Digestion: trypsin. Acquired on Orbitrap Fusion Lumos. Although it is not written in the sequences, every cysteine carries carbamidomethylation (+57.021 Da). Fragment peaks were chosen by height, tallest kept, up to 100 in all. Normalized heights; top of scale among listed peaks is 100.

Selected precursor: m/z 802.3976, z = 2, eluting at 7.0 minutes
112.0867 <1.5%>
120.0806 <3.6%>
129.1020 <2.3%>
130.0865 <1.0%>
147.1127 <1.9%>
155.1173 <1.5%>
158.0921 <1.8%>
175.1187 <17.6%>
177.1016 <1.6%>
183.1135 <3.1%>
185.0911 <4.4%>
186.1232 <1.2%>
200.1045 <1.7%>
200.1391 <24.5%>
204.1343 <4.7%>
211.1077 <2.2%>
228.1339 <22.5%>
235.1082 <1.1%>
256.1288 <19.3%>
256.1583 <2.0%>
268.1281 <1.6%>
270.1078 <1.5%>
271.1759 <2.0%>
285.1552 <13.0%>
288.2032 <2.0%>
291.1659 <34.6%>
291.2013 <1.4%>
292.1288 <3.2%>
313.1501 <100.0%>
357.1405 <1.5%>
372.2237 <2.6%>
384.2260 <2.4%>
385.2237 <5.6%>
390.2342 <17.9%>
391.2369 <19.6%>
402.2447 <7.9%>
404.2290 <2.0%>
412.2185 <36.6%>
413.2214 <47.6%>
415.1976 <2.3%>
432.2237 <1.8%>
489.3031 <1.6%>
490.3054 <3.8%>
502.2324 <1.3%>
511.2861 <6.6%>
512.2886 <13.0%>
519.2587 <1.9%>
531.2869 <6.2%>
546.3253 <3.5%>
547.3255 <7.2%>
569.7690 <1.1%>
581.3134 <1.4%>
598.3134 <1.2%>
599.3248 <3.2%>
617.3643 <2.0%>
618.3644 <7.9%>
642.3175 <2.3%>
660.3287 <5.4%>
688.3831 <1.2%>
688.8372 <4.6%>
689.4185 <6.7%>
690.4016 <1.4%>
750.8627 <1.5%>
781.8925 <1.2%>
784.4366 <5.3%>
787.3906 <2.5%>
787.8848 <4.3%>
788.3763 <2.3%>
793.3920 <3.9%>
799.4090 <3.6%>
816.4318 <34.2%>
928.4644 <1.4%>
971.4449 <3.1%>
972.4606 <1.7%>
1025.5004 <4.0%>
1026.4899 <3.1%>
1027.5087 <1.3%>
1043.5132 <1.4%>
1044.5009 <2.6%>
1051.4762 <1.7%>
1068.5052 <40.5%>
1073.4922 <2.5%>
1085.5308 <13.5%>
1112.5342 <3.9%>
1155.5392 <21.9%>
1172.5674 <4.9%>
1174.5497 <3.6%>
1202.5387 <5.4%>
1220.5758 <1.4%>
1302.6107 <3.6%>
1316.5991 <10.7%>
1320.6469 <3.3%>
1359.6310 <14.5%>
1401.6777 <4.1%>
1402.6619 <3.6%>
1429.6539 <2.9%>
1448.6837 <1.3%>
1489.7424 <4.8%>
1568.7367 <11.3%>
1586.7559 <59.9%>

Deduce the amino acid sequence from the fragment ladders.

Taking the precursor at m/z 802.3976 with its charge of 2+, we get a neutral mass of 1602.781 Da.

For the y series, read from the C-terminus and start from water plus a proton (19.018):
y1 175.1187: +156.1009 = R
y2 288.2032: +113.0845 = L/I
y3 402.2447: +114.0415 = N
y4 531.2869: +129.0422 = E
y5 660.3287: +129.0418 = E
y6 816.4318: +156.1031 = R
y? 1085.5308: +269.0990 = a gap (residues unknown)
y? 1172.5674: +87.0366 = S
y? 1489.7424: +317.1750 = a gap (residues unknown)
Gap from the last y ion to MH+: 114.05 = N

We read the b series from the N-terminus, starting from a proton (1.007):
b2 228.1339: +227.1266 = a gap that fits A + R, or L/I + N, or Q + V (order open)
b3 285.1552: +57.0213 = G
b4 432.2237: +147.0685 = F
b5 519.2587: +87.0350 = S
b? 1073.4922: +554.2335 = a gap (residues unknown)
b? 1202.5387: +129.0465 = E
b? 1316.5991: +114.0604 = N
Last b ion to MH+ minus water: 269.18 = a gap that fits L/I + R (order open)

From b 228.1339, y 1489.7424 and the neutral mass: 113.08 = L/I

Sequence with mass gaps: NLGFS{269.0990}REENLR. L stands for leucine or isoleucine, which have the same mass.

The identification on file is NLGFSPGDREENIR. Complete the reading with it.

269.0990 Da is PGD, whose residues add up to 269.101.
Its calculated mass is 1602.775 Da, and the precursor gives 1602.781.

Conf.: 99%
Matched peaks:
112.0867: imm R-NH3
120.0806: imm F
158.0921: y1-NH3
175.1187: y1
200.1391: a2
211.1077: b2-NH3
228.1339: b2
268.1281: b3-NH3
270.1078: PGD internal
271.1759: y2-NH3
285.1552: b3
288.2032: y2
292.1288: GFS internal
357.1405: SPGD internal
385.2237: y3-NH3
402.2447: y3
404.2290: a4
415.1976: b4-NH3
432.2237: b4
502.2324: b5-NH3
519.2587: b5
531.2869: y4
642.3175: y5-H2O
660.3287: y5
688.8372: y12^2
793.3920: prec-H2O^2
799.4090: y6-NH3
816.4318: y6
971.4449: y8-NH3
1068.5052: y9-NH3
1073.4922: b10
1085.5308: y9
1155.5392: y10-NH3
1172.5674: y10
1174.5497: a11
1202.5387: b11
1302.6107: y11-NH3
1316.5991: b12
1359.6310: y12-NH3
1401.6777: a13
1429.6539: b13
1489.7424: y13